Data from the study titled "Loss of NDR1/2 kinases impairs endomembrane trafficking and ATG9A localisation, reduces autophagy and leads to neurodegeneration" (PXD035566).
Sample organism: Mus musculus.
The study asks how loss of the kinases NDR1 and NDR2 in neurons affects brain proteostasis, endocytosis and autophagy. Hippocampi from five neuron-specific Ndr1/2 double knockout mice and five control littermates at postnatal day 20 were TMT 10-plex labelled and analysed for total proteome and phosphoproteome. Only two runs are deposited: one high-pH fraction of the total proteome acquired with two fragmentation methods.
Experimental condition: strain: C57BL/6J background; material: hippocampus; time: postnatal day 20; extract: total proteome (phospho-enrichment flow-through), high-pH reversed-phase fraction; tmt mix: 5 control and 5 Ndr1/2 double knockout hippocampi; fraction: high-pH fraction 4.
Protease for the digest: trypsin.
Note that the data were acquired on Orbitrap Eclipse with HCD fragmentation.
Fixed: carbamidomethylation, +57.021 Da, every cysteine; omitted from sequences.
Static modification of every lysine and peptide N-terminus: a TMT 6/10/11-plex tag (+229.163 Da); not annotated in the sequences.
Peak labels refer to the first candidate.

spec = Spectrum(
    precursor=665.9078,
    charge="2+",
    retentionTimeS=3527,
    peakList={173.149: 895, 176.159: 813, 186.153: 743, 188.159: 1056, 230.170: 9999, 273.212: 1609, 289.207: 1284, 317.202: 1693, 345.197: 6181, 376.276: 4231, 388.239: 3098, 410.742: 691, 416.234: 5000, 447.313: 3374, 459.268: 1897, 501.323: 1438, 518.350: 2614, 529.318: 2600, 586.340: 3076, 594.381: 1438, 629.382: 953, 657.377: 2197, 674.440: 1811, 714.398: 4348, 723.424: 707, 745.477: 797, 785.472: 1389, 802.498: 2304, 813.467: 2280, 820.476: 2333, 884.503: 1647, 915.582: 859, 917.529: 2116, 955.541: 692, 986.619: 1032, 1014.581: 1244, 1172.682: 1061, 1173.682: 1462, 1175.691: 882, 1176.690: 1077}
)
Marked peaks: 376.28 = y1; 447.31 = y2; 518.35 = y3; 674.44 = y5; 745.48 = y6; 802.50 = y7; 915.58 = y8; 986.62 = y9; 345.20 = b1; 416.23 = b2; 529.32 = b3; 586.34 = b4; 657.38 = b5; 714.40 = b6; 813.47 = b7; 884.50 = b8; 955.54 = b9; 785.47 = y7-NH3; 317.20 = a1; 388.24 = a2; 501.32 = a3; 629.38 = a5; 230.17 = cleaved tag
Likeliest peptide: DALGAGVAAK 0.99
Calculated monoisotopic mass: 1329.8022 Da | Precursor error: -0.9 ppm | Explained intensity: 75% | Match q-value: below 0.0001 | Source protein: Transferrin receptor protein 1 (Tfrc, Q62351) | Species: Mus musculus | Precursor neutral mass: 1329.801 Da
Looks chimeric with: SPPPEFAK, charge 2, m/z 665.89; its peaks: 594.38 = y3; 723.42 = y4; 820.48 = y5; 917.53 = y6; 1014.58 = y7